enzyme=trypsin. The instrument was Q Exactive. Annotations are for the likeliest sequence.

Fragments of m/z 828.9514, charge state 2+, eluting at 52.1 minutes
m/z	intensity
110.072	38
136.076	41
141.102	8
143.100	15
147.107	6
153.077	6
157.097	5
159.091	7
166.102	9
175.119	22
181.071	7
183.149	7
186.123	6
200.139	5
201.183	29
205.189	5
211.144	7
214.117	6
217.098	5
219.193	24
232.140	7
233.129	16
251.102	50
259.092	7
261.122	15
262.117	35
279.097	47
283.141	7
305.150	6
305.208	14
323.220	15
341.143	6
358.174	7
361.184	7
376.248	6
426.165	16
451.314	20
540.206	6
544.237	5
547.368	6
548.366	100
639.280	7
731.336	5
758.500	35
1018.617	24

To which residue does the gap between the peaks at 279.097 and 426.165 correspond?
The distance between the peaks is 147.068, which fits the residue mass of phenylalanine (F), 147.068.

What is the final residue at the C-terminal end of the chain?
Lysine, i.e. K.

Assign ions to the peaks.
136.076 imm(Y) | 183.149 int. PL-CO | 186.123 int. NV-CO | 211.144 int. PL | 214.117 int. NV | 233.129 int. PY-CO | 251.102 a2 | 261.122 int. PY | 262.117 int. FN | 279.097 b2 | 358.174 int. PYP | 361.184 int. FNV | 426.165 b3 | 451.314 y1 | 540.206 b4 | 548.366 y2 | 639.280 b5 | 758.500 y4 | 1018.617 y6

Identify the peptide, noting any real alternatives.
- DYFNVPYPLPK(itraq8) [99%]

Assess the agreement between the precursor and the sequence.
Error +1.0 ppm vs. calculated m/z 828.9506.

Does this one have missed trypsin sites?
No.

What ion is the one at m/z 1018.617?
m/z 1018.617 is identified as y6, representing the last 6 residues (PYPLPK), charge 1+.